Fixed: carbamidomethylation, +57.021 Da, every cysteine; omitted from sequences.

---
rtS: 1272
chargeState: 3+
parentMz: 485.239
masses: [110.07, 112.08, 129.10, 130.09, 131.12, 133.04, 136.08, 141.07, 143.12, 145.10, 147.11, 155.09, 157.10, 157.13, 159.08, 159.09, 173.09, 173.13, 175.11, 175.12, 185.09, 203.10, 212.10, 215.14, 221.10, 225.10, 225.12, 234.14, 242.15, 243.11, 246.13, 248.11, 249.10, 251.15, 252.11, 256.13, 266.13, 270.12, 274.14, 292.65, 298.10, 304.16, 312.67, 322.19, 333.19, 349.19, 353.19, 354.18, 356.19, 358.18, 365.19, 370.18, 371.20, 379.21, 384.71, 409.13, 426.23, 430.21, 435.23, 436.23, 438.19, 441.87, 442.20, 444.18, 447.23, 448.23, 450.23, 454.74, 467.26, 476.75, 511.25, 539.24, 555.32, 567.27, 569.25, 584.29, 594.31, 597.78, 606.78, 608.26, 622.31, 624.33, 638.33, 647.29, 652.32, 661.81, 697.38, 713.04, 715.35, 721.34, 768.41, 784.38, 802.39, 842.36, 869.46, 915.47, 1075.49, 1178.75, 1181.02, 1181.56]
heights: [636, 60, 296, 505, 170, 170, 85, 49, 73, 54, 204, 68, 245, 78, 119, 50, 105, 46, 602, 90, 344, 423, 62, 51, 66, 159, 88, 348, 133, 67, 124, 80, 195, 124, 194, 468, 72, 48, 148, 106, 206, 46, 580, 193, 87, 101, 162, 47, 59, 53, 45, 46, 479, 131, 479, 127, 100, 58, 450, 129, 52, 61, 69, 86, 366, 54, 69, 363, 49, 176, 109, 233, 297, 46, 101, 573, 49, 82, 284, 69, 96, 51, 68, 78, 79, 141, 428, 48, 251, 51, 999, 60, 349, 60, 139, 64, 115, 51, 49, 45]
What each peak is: 147.11 -> y1; 234.14 -> y2; 371.20 -> y3; 555.32 -> y5; 715.35 -> y6; 358.18 -> y6^2; 802.39 -> y7; 915.47 -> y8; 1075.49 -> y9; 606.78 -> y10^2; 242.15 -> b2; 379.21 -> b3; 539.24 -> b4; 270.12 -> b4^2; 652.32 -> b5; 370.18 -> b6^2; 129.10 -> y1-H2O; 130.09 -> y1-NH3; 353.19 -> y3-H2O; 354.18 -> y3-NH3; 467.26 -> y4-NH3; 784.38 -> y7-H2O; 597.78 -> y10-H2O^2; 661.81 -> y11-H2O^2; 225.12 -> b2-NH3; 721.34 -> b6-H2O; 511.25 -> a4; 624.33 -> a5; 322.19 -> int(AIH); 110.07 -> imm. H; 133.04 -> imm. C(cam)
Leading candidate: IQHCISCAIHSK
Match probability: 0.99
Modifications: only the fixed ones | Neutral mass: 1452.695 Da
Further peaks fit a co-eluting peptide: TTALHNWK, charge 2, m/z 485.76; its peaks: 203.10 -> b2; 274.14 -> b3; 333.19 -> y2; 447.23 -> y3; 584.29 -> y4; 638.33 -> b6; 697.38 -> y5; 768.41 -> y6; 869.46 -> y7

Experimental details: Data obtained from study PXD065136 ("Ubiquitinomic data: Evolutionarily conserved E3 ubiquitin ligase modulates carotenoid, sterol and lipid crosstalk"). Material from Phaffia rhodozyma was analysed. Experimental condition: strain: CBS 6938; material: cells; time: 12 h culture; extract: K-ε-GG ubiquitin remnant peptide enrichment. Protease used: trypsin. Instrument: Q Exactive HF-X, HCD.